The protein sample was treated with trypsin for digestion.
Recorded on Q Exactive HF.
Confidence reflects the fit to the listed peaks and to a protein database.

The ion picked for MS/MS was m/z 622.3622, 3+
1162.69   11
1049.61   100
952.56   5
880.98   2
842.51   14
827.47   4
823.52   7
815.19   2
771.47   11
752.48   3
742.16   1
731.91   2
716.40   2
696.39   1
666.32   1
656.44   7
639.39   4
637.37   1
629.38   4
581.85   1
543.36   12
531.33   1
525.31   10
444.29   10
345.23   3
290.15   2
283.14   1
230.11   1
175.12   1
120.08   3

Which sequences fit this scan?
AAFLATQLPEALLHLTR [high, 99%]

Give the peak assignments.
1049.61 [y9], 1162.69 [y10], 525.31 [y9²⁺], 823.52 [y7], 952.56 [y8], 639.39 [y5], 752.48 [y6], 120.08 [imm. F], 731.91 [y13²⁺], 290.15 [b3], 581.85 [y10²⁺], 230.11 [int. TQ], 696.39 [y12²⁺], 175.12 [y1], 637.37 [y11-NH3²⁺]

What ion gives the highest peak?
m/z 1049.61 is y9: the last 9 residues (PEALLHLTR), charge 1+.

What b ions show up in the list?
b3.

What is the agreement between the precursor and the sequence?
Since the calculated m/z is 622.3596, the error works out to +4.1 ppm.

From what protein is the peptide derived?
Uncharacterized protein (BN1205_015275, V5BMY4, Toxoplasma gondii), residues 492 to 508.